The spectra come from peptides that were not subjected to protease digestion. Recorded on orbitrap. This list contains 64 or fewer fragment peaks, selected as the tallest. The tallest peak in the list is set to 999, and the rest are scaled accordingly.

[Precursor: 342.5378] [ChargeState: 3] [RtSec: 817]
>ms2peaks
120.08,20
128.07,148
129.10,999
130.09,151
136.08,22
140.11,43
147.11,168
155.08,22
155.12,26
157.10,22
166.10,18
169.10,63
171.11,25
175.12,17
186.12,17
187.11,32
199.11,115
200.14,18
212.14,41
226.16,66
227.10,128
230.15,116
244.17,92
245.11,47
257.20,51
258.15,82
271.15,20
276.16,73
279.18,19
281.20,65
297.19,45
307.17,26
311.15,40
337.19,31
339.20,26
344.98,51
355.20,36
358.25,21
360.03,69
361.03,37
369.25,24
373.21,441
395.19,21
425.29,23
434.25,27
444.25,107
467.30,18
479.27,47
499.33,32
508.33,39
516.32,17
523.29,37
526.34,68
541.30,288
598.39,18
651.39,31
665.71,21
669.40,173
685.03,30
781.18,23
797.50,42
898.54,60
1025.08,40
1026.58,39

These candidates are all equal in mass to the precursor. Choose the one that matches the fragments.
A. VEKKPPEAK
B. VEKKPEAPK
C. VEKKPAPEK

Answer: C

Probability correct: 0.99
Assigned peaks: y1-H2O at 129.10; y3 at 373.21; y5 at 541.30; y6 at 669.40; y1 at 147.11; y1-NH3 at 130.09; y4 at 444.25; y2-H2O at 258.15; y2 at 276.16; internal KPA at 297.19; y7 at 797.50; y5-H2O at 523.29; y3-H2O at 355.20; y3 2+ at 187.11; y6-H2O at 651.39; b3-H2O at 339.20; internal KKPA at 425.29; internal PAPE at 395.19; y5 2+ at 271.15; b4-H2O at 467.30